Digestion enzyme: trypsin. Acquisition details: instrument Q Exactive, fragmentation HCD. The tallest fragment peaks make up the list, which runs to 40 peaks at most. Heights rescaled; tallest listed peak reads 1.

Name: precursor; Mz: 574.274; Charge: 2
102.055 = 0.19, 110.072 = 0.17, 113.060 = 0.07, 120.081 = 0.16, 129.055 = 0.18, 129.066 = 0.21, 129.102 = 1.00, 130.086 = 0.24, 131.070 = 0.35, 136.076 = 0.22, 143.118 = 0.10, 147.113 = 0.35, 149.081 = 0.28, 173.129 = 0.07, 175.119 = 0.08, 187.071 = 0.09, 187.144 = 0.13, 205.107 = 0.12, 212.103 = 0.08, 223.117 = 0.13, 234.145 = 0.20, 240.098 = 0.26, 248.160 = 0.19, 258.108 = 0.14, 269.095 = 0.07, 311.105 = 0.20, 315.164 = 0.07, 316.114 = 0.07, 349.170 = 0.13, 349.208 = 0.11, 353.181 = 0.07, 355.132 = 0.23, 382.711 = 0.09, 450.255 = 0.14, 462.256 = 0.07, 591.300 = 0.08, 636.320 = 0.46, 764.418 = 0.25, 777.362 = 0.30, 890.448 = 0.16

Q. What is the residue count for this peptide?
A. Peptide length = 10 residues.

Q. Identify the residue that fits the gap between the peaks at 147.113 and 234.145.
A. Here the gap is 87.032, a match for serine (S) with its residue mass of 87.032.

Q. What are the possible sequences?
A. EQLGEEIDSK (prob. 90%)

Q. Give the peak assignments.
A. 102.055 (a1); 129.102 (y1-H2O); 130.086 (y1-NH3); 147.113 (y1); 234.145 (y2); 240.098 (b2-H2O); 258.108 (b2); 316.114 (GEE internal); 349.170 (y3); 353.181 (b3-H2O); 462.256 (y4); 591.300 (y5); 777.362 (y7); 890.448 (y8)

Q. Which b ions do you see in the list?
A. b2.